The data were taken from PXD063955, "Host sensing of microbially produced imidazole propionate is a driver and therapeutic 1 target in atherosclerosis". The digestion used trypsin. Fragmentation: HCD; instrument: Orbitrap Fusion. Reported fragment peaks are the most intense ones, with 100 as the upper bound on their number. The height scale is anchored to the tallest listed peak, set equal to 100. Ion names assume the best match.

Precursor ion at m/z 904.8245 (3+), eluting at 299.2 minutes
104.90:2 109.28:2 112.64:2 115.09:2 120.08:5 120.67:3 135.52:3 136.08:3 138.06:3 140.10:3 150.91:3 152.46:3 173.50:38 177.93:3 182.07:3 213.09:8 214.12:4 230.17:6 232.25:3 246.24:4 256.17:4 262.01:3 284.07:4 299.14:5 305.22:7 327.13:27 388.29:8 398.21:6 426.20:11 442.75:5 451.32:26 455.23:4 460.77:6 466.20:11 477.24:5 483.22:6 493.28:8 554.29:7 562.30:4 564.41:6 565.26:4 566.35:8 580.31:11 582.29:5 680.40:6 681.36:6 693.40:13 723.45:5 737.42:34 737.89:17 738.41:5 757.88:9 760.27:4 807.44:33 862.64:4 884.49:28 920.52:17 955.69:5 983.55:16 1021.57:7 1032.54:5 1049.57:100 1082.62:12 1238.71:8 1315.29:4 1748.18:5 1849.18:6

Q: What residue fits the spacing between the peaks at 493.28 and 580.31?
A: The residue matching the gap of 87.03 is serine (S), residue mass 87.03.

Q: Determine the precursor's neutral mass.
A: (m/z − 1.00728) × 3 = 2711.452 Da.

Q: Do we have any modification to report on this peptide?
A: Modified: yes (a TMTpro tag on the N-terminus and a TMTpro tag on K20).

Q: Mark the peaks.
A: 451.32 y1 +K[TMTpro], 566.35 y2 +D, 680.40 y3 +N, 737.42 y4 +G, 884.49 y5 +F, 442.75 y5++, 983.55 y6 +V, 1082.62 y7 +V, 1238.71 y9 +GV, 493.28 b2 +[TMTpro]-GM, 580.31 b3 +S, 693.40 b4 +L, 807.44 b5 +N, 920.52 b6 +L, 1049.57 b7 +E, 562.30 b3-H2O, 1032.54 b7-NH3, 213.09 int. PD, 214.12 int. NV, 256.17 int. VGV, 327.13 int. PDN, 426.20 int. PDNV, 483.22 int. PDNVG, 582.29 int. PDNVGV, 120.08 Imm-F, 305.22 whole tag

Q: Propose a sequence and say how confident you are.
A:
#1 [TMTpro]-GMSLNLEPDNVGVVVFGNDK[TMTpro] | 99%

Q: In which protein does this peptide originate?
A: ATP synthase F(1) complex subunit alpha, mitochondrial (Atp5f1a, Q03265), residues 104 to 123.

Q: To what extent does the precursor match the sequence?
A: By calculation the m/z is 904.8223, which means an error of +2.5 ppm.